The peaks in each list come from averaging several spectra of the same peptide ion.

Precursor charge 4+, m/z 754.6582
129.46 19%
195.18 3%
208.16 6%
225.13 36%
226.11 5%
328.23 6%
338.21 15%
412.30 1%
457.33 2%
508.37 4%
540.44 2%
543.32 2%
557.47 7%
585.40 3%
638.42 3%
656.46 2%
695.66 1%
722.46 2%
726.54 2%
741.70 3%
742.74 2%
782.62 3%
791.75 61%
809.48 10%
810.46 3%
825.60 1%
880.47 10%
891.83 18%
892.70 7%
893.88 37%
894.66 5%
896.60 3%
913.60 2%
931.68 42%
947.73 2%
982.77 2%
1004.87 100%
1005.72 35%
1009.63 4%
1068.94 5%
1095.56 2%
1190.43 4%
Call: SHLGLEGDAKPETVPEETVLAVADILRR, probability 90%
Elemental formula: C131H219N37O44 | Calculated monoisotopic mass: 3014.6037 Da | Cleavages seen: 11 of 27
Identified fragments:
557.47,y4
913.60,y8
457.33,y8^2+
791.75,y14^2+
891.83,y16^2+
1004.87,y18^2+
1068.94,y19^2+
1190.43,y22^2+
893.88,y25^3+
225.13,b2
338.21,b3
508.37,b5
809.48,b8
880.47,b9
726.54,y6-NH3
896.60,y8-NH3
1009.63,y9-NH3
782.62,y14-H2O^2+
810.46,b8 M+1

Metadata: Organism of origin: Zea mays. Fragmentation = HCD. Expect fragment mass errors of up to 0.5 m/z.